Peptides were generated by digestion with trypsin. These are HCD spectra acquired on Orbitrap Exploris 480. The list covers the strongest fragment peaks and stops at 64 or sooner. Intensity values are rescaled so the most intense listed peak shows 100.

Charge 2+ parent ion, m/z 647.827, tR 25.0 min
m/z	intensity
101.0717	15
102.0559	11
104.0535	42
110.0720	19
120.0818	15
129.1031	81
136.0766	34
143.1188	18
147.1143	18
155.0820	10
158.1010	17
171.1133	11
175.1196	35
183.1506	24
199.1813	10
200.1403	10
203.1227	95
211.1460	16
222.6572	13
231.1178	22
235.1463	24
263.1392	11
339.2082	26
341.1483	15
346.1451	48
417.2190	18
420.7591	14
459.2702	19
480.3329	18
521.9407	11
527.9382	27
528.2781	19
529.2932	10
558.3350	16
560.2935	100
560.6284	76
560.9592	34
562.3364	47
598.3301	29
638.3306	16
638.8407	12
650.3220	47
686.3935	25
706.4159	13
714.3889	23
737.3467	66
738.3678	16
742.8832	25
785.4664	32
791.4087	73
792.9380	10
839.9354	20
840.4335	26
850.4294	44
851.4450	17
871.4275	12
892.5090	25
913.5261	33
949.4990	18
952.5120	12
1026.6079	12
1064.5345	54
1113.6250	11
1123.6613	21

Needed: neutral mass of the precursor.
Multiplying (m/z − 1.00728) by 2 gives a neutral mass of 1293.639 Da.

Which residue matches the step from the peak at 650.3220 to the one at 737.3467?
The difference is 87.0247, which corresponds to serine (S), residue mass 87.0320.

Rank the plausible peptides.
MVDVLSPDQYK, 0.99

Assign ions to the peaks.
203.1227 (a2), 129.1031 (y1-H2O), 737.3467 (y6), 1064.5345 (y9), 346.1451 (b3), 650.3220 (y5), 850.4294 (y7), 104.0535 (immonium M), 136.0766 (immonium Y), 231.1178 (b2), 147.1143 (y1), 949.4990 (y8), 341.1483 (int. PDQ), 101.0717 (immonium Q)

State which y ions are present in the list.
y1, y5, y6, y7, y8 and y9.

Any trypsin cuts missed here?
Zero.